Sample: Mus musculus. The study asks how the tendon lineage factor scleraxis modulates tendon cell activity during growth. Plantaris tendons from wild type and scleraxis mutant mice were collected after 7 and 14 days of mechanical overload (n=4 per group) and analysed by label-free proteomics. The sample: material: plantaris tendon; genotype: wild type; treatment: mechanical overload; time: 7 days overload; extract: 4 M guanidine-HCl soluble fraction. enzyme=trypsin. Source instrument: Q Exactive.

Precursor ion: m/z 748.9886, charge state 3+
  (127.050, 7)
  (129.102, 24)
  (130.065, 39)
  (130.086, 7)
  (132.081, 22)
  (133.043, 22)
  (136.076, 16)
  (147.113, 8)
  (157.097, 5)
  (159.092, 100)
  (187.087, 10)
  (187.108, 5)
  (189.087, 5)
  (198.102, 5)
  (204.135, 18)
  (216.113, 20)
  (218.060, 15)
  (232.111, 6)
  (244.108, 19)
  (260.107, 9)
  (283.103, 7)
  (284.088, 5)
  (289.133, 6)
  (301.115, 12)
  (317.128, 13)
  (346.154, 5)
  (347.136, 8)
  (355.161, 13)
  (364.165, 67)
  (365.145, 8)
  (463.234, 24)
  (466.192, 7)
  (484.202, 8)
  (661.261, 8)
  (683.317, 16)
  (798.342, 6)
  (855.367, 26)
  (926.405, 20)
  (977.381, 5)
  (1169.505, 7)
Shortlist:
- QGDVTC(cam)VC(cam)GVGWAGDGYVC(cam)GK (99%)
Modified residues: carbamidomethylation on C6, carbamidomethylation on C8 and carbamidomethylation on C19; Precursor mass error: +1.9 ppm; Share of listed intensity explained: 81%; Bond coverage: 12 of 20; From protein: Thrombospondin-4 (Thbs4, Q9Z1T2); Taxon: Mus musculus
Fragment matches:
147.113,y1
204.135,y2
364.165,y3
463.234,y4
683.317,y6
798.342,y7
855.367,y8
926.405,y9
1169.505,y11
301.115,b3
661.261,b6
977.381,b9
129.102,y1-H2O
130.086,y1-NH3
187.108,y2-NH3
346.154,y3-H2O
347.136,y3-NH3
283.103,b3-H2O
284.088,b3-NH3
484.202,b5-NH3
157.097,int. GV
216.113,int. GW-CO
218.060,int. C(cam)G
232.111,int. C(cam)V-CO
244.108,int. GW
260.107,int. C(cam)V
317.128,int. VC(cam)G
133.043,imm(C(cam))
136.076,imm(Y)
159.092,imm(W)